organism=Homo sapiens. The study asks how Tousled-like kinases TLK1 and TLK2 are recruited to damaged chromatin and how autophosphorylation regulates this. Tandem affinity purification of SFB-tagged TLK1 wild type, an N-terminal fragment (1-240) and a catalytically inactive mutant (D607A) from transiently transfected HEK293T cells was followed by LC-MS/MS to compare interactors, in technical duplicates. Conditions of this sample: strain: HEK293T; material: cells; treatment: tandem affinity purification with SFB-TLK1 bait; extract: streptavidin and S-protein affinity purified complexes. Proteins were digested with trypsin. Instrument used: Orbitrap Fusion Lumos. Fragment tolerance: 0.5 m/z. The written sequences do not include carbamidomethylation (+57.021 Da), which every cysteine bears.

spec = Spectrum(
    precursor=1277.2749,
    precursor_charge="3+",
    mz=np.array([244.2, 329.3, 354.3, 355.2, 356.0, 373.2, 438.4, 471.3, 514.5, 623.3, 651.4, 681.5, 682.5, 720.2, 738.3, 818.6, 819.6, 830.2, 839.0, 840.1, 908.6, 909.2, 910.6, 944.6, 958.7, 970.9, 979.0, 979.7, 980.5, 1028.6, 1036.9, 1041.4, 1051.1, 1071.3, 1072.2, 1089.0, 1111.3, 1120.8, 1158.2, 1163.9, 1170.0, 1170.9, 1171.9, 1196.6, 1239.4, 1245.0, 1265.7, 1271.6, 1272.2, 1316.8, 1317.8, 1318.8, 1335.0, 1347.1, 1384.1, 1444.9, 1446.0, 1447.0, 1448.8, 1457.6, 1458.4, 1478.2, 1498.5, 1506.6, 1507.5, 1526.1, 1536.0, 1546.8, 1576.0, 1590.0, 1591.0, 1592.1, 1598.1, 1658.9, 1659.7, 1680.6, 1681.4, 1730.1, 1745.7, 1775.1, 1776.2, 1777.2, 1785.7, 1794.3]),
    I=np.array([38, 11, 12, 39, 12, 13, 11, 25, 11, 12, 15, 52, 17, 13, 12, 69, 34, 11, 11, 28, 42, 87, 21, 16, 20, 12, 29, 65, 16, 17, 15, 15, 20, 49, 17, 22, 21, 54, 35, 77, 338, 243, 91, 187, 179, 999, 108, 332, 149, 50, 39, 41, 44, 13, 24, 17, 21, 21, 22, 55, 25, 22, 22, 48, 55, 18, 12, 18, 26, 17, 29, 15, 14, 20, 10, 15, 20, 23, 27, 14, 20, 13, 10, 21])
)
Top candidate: SPQNSHSHSTPSSSVRPN[+0.9840]SPS[+79.9663]PTALAFGDHPIVQPK
Estimated confidence: 0.40
Other contenders: SPQNSHSHST[+79.9663]PSSSVRPNSPSPTALAFGDHPIVQPK with an M+1 precursor, probability 0.10; SPQNSHSHSTPSSSVRPNS[+79.9663]PSPTALAFGDHPIVQPK with an M+1 precursor, probability 0.10; SPQNSHSHSTPSSSVRPNSPS[+79.9663]PTALAFGDHPIVQPK with an M+1 precursor, probability 0.05
What each peak is (best match): 1245.0 prec-H3PO4^3 | 1271.6 prec-H2O^3 | 1163.9 b34-H3PO4^3 | 818.6 y7 | 1457.6 b29-H3PO4^2 | 681.5 y6 | 1506.6 b29^2 | 355.2 y3-NH3 | 244.2 y2 | 819.6 y7 13C | 1591.0 y15 | 471.3 y4 | 1730.1 b33^2 | 1478.2 y28^2 | 682.5 y6 13C | 1592.1 y15 13C | 356.0 y3-NH3 13C